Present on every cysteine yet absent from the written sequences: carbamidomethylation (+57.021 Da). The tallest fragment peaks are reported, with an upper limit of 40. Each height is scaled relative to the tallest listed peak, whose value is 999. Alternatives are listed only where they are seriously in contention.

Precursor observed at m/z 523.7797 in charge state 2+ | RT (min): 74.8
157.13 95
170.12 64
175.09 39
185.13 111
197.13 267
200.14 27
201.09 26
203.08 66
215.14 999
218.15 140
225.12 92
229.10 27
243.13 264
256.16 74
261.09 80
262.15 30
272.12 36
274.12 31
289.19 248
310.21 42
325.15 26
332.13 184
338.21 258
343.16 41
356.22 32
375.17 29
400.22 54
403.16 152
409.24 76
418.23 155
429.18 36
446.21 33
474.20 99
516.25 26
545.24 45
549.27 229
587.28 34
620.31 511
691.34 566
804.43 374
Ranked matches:
- EILAAMEAAK (0.99)
Modifications: none | Chemical formula: C45H79N11O15S | Calculated monoisotopic mass: 1045.5478 Da | Matched intensity: 86% | Bonds covered: 7 of 9 | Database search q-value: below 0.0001 | Protein: L-malyl-CoA/beta-methylmalyl-CoA lyase (mclA, Q5LMF5) | Neutral mass: 1045.545 Da
Peak identities:
m/z 215.14: a2
m/z 691.34: y7
m/z 620.31: y6
m/z 804.43: y8
m/z 243.13: b2
m/z 338.21: b3-H2O
m/z 289.19: y3
m/z 549.27: y5
m/z 332.13: int AME
m/z 418.23: y4
m/z 403.16: int AAME
m/z 218.15: y2
m/z 185.13: int LA
m/z 157.13: int LA-CO
m/z 225.12: b2-H2O
m/z 261.09: int ME
m/z 409.24: b4-H2O
m/z 256.16: int LAA
m/z 203.08: int AM
m/z 400.22: y4-H2O
m/z 175.09: int AM-CO
m/z 272.12: int EAA
m/z 356.22: b3
m/z 274.12: int AAM
m/z 200.14: y2-H2O
m/z 201.09: int EA

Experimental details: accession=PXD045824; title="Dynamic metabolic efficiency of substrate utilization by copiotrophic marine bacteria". The study's record names Alteromonas macleodii and Ruegeria pomeroyi DSS-3. Sample conditions: strain: DSS-3; material: cells; medium: acetate. Protease for the digest: trypsin. The experiment used Orbitrap Fusion as its mass spectrometer.